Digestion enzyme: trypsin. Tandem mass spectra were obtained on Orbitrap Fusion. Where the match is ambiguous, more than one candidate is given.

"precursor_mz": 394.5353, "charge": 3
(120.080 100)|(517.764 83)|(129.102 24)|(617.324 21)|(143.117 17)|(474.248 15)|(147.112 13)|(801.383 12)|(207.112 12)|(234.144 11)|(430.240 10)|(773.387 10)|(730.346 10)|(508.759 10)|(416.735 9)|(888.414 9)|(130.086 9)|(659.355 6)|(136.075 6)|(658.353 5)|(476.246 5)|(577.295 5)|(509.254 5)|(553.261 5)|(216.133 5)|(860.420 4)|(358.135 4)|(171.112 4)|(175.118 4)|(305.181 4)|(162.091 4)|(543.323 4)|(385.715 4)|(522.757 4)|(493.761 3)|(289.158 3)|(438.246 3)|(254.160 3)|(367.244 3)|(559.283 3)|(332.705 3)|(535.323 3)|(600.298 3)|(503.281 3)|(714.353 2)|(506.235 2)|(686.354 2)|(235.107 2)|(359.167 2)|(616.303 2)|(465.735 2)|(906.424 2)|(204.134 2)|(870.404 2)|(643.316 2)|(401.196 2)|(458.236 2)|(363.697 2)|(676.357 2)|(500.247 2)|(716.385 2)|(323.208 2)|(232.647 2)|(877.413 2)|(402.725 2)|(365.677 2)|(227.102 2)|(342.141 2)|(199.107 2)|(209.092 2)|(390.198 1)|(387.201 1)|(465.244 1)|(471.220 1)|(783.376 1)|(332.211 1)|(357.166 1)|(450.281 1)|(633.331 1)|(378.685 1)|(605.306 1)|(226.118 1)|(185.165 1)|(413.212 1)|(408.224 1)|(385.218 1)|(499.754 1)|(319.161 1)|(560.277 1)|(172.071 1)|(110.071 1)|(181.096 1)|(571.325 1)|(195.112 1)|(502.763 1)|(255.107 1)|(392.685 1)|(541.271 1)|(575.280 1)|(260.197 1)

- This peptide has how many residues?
  Length: 11 residues.

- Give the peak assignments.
  147.112: y1 | 234.144: y2 | 305.181: y3 | 476.246: y5 | 577.295: y6 | 676.357: y7 | 416.735: y8++ | 474.248: y9++ | 517.764: y10++ | 235.107: b2 | 506.235: b4 | 605.306: b5 | 877.413: b8 | 129.102: y1-H2O | 130.086: y1-NH3 | 216.133: y2-H2O | 458.236: y5-H2O | 559.283: y6-H2O | 658.353: y7-H2O | 408.224: y8-NH3++ | 465.244: y9-H2O++ | 465.735: y9-NH3++ | 508.759: y10-H2O++ | 509.254: y10-NH3++ | 207.112: a2 | 172.071: internal-GN | 359.167: internal-SDR | 120.080: imm F

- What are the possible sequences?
  FSDRVTGNASK - very high, 99%

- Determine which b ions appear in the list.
  b2, b4, b5 and b8.